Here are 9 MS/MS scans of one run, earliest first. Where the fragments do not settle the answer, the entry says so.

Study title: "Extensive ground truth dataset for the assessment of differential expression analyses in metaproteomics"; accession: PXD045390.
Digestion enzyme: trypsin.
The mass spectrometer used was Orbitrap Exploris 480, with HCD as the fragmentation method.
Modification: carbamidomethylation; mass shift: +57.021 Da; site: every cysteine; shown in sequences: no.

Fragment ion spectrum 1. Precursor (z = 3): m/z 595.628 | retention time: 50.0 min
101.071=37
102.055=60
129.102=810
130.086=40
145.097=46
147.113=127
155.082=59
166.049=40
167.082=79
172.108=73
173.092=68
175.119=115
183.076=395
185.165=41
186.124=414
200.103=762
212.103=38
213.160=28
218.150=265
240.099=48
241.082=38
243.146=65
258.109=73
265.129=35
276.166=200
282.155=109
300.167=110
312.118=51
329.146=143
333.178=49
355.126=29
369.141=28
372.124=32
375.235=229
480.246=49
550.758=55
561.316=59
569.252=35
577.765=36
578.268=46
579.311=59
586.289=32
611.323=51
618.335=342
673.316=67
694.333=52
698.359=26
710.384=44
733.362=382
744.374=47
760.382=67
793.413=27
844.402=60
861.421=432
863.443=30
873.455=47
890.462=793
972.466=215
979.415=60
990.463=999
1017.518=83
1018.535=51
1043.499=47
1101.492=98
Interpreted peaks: 147.113 (y1) | 698.359 (y14²⁺) | 129.102 (y1-H2O) | 130.086 (y1-NH3) | 372.124 (b3-NH3) | 101.071 (a1) | 102.055 (imm. E)
Interpretation: QMEADAAGGKLDHLAEK selected as M+1, probability 0.35

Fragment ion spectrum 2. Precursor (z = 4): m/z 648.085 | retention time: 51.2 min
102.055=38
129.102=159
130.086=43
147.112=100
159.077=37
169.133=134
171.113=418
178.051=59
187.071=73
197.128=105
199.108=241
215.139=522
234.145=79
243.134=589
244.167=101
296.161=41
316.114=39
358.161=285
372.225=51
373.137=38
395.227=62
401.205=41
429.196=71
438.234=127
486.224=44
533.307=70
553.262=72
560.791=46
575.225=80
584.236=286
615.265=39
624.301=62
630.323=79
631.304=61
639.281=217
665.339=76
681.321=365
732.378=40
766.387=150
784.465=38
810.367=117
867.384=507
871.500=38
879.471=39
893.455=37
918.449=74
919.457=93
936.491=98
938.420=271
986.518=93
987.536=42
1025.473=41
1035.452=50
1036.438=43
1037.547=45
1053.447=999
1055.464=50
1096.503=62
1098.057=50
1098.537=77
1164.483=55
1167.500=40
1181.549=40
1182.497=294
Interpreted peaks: 147.112 (y1) | 244.167 (y2) | 784.465 (y7) | 871.500 (y8) | 986.518 (y9) | 1098.057 (y22²⁺) | 732.378 (y22³⁺) | 199.108 (b2) | 296.161 (b3) | 395.227 (b4) | 129.102 (y1-H2O) | 130.086 (y1-NH3) | 171.113 (a2) | 102.055 (imm. E)
Interpretation: TPPVPNAKPSNSEAAAAN(deam)SSDKPLPK, probability 0.75; else TPPVPN(deam)AKPSNSEAAAANSSDKPLPK, probability 0.05; else TPPVPNAKPSN(deam)SEAAAANSSDKPLPK, probability 0.05

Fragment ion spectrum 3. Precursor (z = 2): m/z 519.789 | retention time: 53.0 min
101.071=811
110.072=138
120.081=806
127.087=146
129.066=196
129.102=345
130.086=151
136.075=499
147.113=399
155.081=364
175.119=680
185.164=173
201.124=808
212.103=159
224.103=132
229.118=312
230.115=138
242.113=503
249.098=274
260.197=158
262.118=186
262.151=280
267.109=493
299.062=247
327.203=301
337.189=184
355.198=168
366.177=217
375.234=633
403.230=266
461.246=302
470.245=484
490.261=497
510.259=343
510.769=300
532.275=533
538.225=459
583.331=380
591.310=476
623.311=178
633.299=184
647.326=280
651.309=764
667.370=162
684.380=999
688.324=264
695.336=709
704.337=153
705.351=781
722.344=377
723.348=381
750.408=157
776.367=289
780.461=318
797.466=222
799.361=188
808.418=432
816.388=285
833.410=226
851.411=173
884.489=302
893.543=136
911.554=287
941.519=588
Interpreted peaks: 175.119 (y1) | 470.245 (y4) | 583.331 (y5) | 684.380 (y6) | 797.466 (y7) | 884.489 (y8) | 941.519 (y9) | 155.081 (b2) | 242.113 (b3) | 355.198 (b4) | 224.103 (b3-H2O) | 337.189 (b4-H2O) | 127.087 (a2) | 327.203 (a4) | 110.072 (imm. H)
Interpretation: PGSITIGHTR, probability 0.99
Bond coverage: 7 of 9 | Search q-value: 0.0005 | Order not fixed by the main ion series: G7-T9

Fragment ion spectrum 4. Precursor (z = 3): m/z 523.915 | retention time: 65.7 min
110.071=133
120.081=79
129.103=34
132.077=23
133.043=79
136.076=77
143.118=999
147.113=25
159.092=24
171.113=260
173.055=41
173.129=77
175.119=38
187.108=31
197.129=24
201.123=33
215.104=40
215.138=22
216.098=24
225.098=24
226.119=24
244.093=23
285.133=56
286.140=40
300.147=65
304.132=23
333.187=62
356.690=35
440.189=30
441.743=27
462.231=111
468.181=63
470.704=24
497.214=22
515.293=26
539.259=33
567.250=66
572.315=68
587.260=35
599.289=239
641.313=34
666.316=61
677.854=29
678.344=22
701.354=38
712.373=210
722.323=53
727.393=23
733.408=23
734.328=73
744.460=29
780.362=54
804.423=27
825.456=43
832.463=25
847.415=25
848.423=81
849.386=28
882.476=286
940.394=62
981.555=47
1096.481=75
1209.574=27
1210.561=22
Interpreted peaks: 147.113 (y1) | 587.260 (y5) | 734.328 (y6) | 847.415 (y7) | 285.133 (b2) | 497.214 (b4) | 722.323 (b6) | 129.103 (y1-H2O) | 110.071 (imm. H) | 120.081 (imm. F) | 848.423 (y7+i)
Interpretation: FHPDPQIFGDHMK selected as M+1, probability 0.80

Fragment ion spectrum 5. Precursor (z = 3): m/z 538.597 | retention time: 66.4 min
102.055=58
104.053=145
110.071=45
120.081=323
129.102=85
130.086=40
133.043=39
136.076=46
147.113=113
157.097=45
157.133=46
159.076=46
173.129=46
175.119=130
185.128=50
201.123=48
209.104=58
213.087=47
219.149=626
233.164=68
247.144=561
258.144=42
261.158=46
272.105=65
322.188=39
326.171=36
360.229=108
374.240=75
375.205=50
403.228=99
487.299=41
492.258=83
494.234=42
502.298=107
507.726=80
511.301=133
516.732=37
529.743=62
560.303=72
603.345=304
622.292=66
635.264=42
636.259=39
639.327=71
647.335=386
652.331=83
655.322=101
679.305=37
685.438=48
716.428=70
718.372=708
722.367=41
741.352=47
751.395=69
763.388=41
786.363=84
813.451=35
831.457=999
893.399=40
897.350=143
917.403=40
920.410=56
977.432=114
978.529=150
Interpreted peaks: 175.119 (y1) | 403.228 (y3) | 502.298 (y4) | 603.345 (y5) | 716.428 (y6) | 831.457 (y7) | 209.104 (b2) | 322.188 (b3) | 494.234 (b5) | 622.292 (b6) | 897.350 (b8) | 813.451 (y7-H2O) | 110.071 (imm. H) | 133.043 (imm. C(cam))
Interpretation: AHIGDQCDITVLDR selected as M+1, probability 0.99
Bond coverage: 10 of 13 | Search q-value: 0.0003 | Order not fixed by the main ion series: A1-H2, G4-D5, L12-D13

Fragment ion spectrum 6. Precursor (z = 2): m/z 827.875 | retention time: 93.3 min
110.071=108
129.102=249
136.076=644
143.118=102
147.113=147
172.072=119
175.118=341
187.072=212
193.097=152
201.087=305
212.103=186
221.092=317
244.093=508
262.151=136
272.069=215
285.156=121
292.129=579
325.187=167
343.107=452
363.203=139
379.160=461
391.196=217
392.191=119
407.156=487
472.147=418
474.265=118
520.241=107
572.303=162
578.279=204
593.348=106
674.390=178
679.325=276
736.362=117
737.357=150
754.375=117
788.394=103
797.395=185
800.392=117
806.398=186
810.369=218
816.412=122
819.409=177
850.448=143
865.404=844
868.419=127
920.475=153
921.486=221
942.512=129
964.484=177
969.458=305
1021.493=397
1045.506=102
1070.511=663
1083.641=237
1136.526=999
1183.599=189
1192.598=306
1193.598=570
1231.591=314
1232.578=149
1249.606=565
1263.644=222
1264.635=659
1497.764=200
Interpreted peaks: 175.118 (y1) | 754.375 (y6) | 868.419 (y7) | 969.458 (y8) | 1070.511 (y9) | 1183.599 (y10) | 272.069 (b2) | 343.107 (b3) | 472.147 (b4) | 736.362 (y6-H2O) | 737.357 (y6-NH3) | 136.076 (imm. Y)
Interpretation: CQ(-nh3)AEITTNSDYTIR, probability 0.75

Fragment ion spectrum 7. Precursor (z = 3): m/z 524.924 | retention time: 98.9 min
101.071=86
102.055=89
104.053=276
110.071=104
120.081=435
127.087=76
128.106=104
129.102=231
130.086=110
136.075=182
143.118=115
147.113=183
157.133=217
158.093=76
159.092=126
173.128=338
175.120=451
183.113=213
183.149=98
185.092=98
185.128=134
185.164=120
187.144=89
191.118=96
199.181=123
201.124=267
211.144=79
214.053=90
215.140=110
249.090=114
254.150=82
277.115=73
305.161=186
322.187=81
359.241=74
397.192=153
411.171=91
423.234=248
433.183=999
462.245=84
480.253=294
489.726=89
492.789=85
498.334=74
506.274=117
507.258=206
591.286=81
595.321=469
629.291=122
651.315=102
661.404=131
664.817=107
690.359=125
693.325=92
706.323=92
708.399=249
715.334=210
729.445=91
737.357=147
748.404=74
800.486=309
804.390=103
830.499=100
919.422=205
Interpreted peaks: 175.120 (y1) | 322.187 (y2) | 423.234 (y3) | 595.321 (y5) | 708.399 (y6) | 651.315 (y11²⁺) | 737.357 (y13²⁺) | 201.124 (b2) | 158.093 (y1-NH3) | 305.161 (y2-NH3) | 506.274 (y4-H2O) | 507.258 (y4-NH3) | 183.113 (b2-H2O) | 254.150 (b3-H2O) | 173.128 (a2) | 120.081 (imm. F)
Interpretation: VTAPITEDLATTFR + a calcium ion in place of two protons (+37.947 Da) (site open), probability 0.90

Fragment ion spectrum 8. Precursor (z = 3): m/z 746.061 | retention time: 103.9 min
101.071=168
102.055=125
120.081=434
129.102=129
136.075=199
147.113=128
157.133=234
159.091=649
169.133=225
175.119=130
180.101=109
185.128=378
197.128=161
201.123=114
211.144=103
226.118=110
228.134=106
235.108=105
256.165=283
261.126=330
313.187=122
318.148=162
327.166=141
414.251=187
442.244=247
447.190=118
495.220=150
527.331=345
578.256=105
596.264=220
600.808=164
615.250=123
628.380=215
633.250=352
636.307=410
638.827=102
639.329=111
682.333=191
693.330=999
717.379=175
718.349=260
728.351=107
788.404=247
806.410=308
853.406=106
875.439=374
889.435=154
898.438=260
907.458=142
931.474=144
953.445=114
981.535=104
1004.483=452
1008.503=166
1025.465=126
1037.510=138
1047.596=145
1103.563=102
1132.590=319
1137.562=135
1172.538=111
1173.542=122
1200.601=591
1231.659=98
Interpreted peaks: 175.119 (y1) | 636.307 (y6) | 693.330 (y7) | 806.410 (y8) | 907.458 (y9) | 1008.503 (y10) | 1137.562 (y11) | 185.128 (b2) | 313.187 (b3) | 261.126 (y5-H2O²⁺) | 788.404 (y8-H2O) | 981.535 (b10-H2O) | 157.133 (a2) | 101.071 (imm. Q) | 102.055 (imm. E) | 136.075 (imm. Y)
Interpretation: ALQSLSQASLVETTLGPSGGYR selected as M+1, probability 0.90
Bond coverage: 9 of 21 | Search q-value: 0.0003 | Order not fixed by the main ion series: A1-L2, S4-V11, P17-Y21

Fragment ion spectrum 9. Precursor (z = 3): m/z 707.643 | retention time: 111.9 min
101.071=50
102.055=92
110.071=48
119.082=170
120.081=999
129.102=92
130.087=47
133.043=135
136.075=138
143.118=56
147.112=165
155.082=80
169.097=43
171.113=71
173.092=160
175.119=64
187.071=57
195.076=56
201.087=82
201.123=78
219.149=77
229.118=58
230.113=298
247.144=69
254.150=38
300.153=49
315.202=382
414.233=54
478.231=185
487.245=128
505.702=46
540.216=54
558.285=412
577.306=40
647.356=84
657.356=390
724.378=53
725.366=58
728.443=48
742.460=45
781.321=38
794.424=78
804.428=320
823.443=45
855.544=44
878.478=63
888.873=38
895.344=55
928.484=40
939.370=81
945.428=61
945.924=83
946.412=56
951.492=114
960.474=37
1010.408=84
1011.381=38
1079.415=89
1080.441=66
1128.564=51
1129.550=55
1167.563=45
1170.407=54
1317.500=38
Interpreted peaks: 147.112 (y1) | 315.202 (y3) | 487.245 (y5) | 558.285 (y6) | 657.356 (y7) | 804.428 (y8) | 951.492 (y9) | 946.412 (y18²⁺) | 230.113 (b2) | 939.370 (b9) | 1010.408 (b10) | 1317.500 (b12) | 129.102 (y1-H2O) | 130.087 (y1-NH3) | 201.123 (y2-NH3) | 143.118 (int(LG-CO)) | 169.097 (int(PA)) | 171.113 (int(LG)) | 187.071 (int(DA)) | 219.149 (int(FV-CO)) | 229.118 (int(LD)) | 247.144 (int(FV)) | 101.071 (imm. Q) | 120.081 (imm. F) | 133.043 (imm. C(cam))
Interpretation: TQLGLDDGDACFFVAGDPAK with an aluminium ion in place of three protons (+23.958 Da) (unlocalised), probability 0.90